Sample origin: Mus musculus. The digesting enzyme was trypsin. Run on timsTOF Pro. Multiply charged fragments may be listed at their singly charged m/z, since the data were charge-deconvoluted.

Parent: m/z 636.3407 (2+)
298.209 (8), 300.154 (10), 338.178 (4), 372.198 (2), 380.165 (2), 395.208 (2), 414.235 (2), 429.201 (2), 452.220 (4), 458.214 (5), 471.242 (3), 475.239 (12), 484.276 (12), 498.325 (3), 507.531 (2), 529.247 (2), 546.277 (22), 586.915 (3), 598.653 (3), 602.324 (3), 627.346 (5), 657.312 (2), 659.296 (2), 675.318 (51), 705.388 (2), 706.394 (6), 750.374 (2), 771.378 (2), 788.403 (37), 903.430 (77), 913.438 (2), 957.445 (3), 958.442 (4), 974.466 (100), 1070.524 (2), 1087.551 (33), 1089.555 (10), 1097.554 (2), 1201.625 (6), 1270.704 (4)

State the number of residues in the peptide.
It contains 11 residues.

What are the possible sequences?
ALLADIEAHYR - 0.99

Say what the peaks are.
974.466 y8 | 903.430 y7 | 675.318 y5 | 788.403 y6 | 1087.551 y9 | 546.277 y4 | 475.239 y3 | 484.276 b5 | 300.154 internal-LAD | 298.209 b3 | 458.214 y3-NH3 | 338.178 y2 | 452.220 y7++ | 957.445 y8-NH3 | 657.312 y5-H2O | 1070.524 y9-NH3 | 771.378 y6-NH3 | 529.247 y4-NH3 | 1097.554 b10